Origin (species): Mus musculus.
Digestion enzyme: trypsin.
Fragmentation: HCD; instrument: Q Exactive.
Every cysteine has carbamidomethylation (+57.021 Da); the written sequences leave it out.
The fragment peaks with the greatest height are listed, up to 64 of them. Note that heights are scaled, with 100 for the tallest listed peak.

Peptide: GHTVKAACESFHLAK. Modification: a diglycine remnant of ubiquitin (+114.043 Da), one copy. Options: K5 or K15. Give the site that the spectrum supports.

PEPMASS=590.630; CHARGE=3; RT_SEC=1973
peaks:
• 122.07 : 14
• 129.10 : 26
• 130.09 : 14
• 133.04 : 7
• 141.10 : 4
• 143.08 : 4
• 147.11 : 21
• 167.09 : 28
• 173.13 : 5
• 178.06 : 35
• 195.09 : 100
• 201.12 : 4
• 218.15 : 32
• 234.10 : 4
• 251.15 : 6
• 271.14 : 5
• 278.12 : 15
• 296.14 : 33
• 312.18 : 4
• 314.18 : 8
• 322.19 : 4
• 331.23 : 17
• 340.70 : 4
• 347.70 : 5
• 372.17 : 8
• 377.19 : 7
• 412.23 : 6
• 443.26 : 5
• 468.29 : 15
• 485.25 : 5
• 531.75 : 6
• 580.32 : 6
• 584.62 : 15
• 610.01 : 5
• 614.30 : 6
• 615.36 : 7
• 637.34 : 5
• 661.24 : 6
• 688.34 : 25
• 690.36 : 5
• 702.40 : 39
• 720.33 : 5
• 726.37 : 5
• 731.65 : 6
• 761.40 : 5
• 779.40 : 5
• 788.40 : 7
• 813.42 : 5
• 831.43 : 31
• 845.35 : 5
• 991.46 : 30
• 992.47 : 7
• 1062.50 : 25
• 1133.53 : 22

Placement on K5 fits y2 at 218.15, y6 at 702.40 and y7 at 831.43; placement on K15 does not. K5 is the modified position, so the peptide reads GHTVK(+114.04)AACESFHLAK.

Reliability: high, 99%
Peak assignments:
195.09 b2
702.40 y6
296.14 b3
218.15 y2
831.43 y7
991.46 y8
167.09 a2
129.10 y1-H2O
688.34 y11++
1062.50 y9
1133.53 y10
147.11 y1
331.23 y3
468.29 y4
278.12 b3-H2O
584.62 p-H2O+++
130.09 y1-NH3
314.18 int(K(+114.04)A)
372.17 int(SFH)
788.40 y13++
133.04 Imm-C(cam)
377.19 b4-H2O
615.36 y5
580.32 int(HTVK(+114.04))
531.75 y9++
251.15 int(HL)
779.40 y13-H2O++
720.33 b12++
813.42 y7-H2O
637.34 b5
761.40 b7-H2O
690.36 b6-H2O
443.26 int(TVK(+114.04))
143.08 int(AA)
322.19 int(HLA)
201.12 y2-NH3